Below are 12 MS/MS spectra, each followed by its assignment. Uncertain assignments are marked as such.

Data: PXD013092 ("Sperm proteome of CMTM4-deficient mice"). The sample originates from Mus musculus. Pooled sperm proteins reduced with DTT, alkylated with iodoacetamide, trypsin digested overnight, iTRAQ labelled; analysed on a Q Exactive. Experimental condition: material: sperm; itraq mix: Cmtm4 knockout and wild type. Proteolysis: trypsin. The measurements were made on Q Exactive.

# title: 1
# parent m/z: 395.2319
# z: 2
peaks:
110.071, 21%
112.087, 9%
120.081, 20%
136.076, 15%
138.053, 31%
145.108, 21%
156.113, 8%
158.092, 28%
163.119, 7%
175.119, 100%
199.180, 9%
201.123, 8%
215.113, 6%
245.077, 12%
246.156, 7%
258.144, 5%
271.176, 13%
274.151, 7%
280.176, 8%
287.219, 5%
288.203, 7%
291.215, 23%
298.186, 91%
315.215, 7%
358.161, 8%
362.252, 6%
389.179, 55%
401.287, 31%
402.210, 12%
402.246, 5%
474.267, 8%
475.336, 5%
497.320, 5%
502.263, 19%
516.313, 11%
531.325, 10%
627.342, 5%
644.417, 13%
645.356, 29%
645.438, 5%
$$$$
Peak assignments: none
Best hit: unknown
Measured neutral mass: 788.449 Da

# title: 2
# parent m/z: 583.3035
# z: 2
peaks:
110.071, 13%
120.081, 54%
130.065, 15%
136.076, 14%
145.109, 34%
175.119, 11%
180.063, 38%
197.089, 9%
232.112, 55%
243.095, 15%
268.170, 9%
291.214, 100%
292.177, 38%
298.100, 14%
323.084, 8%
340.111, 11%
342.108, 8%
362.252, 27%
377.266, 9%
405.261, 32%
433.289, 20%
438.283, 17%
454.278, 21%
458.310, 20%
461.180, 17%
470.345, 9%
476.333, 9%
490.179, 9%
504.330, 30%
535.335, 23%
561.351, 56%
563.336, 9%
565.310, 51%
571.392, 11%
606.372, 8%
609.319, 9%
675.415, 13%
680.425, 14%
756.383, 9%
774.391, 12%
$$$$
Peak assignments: none
Best hit: unassigned
Measured neutral mass: 1164.592 Da

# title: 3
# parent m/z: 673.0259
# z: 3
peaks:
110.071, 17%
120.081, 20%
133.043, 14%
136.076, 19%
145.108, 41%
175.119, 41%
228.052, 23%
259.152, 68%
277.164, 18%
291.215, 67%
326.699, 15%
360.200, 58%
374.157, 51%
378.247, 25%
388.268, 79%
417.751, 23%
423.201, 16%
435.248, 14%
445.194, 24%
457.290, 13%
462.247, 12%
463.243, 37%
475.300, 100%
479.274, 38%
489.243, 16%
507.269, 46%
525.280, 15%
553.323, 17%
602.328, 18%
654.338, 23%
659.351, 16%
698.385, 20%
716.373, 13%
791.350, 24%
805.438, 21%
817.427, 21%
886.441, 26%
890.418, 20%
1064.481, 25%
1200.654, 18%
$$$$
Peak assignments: none
Best hit: no peptide assigned
Measured neutral mass: 2016.056 Da

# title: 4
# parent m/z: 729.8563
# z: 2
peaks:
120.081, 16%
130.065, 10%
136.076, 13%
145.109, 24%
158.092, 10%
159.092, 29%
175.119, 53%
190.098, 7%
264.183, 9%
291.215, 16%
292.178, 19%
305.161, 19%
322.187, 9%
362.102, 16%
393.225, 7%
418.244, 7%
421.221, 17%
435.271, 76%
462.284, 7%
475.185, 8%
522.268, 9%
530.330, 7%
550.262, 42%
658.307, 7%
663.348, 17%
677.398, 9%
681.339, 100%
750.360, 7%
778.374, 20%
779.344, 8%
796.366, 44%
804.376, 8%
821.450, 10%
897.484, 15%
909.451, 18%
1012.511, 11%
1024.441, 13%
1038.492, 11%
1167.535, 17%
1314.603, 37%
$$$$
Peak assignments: none
Best hit: none found
Measured neutral mass: 1457.698 Da

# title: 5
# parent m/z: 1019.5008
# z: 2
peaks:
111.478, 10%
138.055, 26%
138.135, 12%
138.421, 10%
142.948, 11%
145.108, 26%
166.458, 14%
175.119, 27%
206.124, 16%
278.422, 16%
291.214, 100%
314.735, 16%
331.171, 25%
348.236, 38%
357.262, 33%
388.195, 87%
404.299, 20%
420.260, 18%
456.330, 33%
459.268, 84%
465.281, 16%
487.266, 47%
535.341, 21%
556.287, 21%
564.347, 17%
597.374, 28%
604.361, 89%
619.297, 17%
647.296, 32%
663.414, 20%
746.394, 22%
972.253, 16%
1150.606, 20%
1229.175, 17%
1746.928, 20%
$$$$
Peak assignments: none
Best hit: not identified
Measured neutral mass: 2036.987 Da

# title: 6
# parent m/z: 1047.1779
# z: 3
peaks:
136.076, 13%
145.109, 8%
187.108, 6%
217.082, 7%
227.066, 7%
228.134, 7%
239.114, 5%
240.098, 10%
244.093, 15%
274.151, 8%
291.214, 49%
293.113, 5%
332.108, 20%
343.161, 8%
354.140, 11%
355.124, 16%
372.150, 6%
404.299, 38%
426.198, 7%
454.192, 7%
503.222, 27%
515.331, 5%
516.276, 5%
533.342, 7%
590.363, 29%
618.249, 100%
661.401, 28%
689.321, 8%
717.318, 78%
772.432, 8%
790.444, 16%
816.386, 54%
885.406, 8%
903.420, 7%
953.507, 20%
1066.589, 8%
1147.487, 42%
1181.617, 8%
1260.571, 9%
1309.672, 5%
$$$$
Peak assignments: none
Best hit: not identified
Measured neutral mass: 3138.512 Da

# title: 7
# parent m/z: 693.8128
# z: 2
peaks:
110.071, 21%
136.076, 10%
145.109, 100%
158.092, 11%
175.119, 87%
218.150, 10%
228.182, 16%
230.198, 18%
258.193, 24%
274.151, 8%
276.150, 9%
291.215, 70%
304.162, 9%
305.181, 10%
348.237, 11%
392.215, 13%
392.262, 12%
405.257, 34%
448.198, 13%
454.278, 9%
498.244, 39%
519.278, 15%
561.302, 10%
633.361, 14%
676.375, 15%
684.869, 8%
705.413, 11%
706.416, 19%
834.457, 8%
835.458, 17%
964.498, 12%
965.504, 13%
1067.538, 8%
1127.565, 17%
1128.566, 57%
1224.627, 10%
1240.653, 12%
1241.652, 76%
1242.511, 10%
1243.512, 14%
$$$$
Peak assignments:
- cleaved tag, 145.109
- y1, 175.119
- y1-NH3, 158.092
- immonium Y, 136.076
Best hit: (itraq4)-YNSQVC(cam)GGSDR
Assignment confidence: low, 60%
Alternative assignments: none
Measured neutral mass: 1385.611 Da

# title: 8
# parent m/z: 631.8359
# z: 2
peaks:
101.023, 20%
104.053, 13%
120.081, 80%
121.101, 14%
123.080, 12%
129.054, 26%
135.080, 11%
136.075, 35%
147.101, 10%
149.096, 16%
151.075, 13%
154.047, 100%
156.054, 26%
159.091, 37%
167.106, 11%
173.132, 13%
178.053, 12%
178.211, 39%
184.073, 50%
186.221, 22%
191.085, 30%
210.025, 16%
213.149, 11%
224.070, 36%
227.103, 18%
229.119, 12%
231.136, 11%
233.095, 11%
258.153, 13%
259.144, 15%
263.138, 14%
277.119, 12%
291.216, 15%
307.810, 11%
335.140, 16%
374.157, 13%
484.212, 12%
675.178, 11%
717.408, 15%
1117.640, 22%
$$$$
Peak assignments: none
Best hit: unidentified
Measured neutral mass: 1261.657 Da

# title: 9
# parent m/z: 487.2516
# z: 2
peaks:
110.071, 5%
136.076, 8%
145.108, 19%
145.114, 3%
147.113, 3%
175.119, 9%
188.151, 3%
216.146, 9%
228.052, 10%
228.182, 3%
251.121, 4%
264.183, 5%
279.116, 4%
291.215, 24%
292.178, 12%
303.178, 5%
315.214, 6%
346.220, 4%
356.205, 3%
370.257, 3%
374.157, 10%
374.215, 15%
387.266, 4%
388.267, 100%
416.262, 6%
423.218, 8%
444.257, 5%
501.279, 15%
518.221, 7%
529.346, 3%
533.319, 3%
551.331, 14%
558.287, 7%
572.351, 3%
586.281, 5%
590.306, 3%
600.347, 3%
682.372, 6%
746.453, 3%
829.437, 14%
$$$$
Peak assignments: none
Best hit: unidentified
Measured neutral mass: 972.489 Da

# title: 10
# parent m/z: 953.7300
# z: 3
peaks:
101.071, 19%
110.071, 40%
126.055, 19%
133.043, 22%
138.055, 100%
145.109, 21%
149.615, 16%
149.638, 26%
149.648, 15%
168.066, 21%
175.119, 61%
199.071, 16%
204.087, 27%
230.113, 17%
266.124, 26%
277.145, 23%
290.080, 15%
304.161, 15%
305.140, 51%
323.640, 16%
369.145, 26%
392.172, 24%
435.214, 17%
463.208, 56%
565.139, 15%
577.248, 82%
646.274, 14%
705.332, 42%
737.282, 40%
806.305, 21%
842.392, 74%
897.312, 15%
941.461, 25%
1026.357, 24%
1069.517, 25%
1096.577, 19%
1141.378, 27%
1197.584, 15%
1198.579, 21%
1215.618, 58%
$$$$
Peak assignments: none
Best hit: not identified
Measured neutral mass: 2858.168 Da

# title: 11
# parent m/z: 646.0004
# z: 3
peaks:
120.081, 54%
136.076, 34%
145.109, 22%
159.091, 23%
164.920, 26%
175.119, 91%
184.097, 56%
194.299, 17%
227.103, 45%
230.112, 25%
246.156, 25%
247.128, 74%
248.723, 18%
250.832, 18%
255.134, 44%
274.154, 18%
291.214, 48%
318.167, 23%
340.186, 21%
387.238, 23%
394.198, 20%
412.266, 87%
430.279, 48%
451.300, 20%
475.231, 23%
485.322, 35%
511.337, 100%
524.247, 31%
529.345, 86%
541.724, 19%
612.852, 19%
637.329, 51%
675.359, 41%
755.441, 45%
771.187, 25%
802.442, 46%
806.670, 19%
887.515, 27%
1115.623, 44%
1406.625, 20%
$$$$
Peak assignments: none
Best hit: no peptide assigned
Measured neutral mass: 1934.979 Da

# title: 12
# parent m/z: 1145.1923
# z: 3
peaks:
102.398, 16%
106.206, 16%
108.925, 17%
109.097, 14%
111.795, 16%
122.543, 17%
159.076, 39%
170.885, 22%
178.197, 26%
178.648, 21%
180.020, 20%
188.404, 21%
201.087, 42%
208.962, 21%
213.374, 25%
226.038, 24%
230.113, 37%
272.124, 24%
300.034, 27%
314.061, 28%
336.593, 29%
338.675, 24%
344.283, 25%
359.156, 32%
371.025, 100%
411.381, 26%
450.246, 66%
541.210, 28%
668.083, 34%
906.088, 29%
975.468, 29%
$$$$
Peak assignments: none
Best hit: unassigned
Measured neutral mass: 3432.555 Da